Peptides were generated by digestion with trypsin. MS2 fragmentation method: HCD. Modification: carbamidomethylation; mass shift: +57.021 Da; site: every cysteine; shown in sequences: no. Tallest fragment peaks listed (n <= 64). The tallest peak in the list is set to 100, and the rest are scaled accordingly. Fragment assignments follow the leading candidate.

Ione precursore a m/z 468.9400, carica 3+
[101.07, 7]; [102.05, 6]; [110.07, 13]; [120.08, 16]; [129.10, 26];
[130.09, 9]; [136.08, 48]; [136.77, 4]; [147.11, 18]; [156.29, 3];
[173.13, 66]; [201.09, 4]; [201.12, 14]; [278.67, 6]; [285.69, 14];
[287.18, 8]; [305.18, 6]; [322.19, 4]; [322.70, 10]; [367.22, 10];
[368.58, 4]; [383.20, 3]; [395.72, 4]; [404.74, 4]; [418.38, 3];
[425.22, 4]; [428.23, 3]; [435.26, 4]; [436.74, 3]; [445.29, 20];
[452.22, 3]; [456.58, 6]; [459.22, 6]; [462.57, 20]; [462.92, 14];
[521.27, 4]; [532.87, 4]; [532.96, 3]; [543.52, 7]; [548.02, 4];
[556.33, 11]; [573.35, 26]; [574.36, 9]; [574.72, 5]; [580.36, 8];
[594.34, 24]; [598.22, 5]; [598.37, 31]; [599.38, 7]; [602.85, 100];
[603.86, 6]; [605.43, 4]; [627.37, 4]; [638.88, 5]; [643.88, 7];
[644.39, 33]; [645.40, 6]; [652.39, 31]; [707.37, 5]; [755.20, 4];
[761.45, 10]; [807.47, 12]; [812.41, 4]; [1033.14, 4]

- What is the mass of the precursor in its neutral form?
  M = (m/z − 1.00728) × 3 = 1403.798 Da.

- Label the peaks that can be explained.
  y1+ 147.11, y4+ 445.29, y5+ 573.35, y5++ 287.18, y6+ 644.39, y6++ 322.70, y11++ 602.85, y12++ 652.39, y12+++ 435.26, b2+ 201.12, b6+ 598.37, b11++ 594.34, y1-H2O+ 129.10, y1-NH3+ 130.09, y5-NH3+ 556.33, y5-NH3++ 278.67, y6-NH3+ 627.37, y7-NH3++ 395.72, y12-NH3++ 643.88, b6-H2O+ 580.36, a2+ 173.13, imm(Q) 101.07, imm(Y) 136.08

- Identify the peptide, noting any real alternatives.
  - TVGRALYAQARAK, high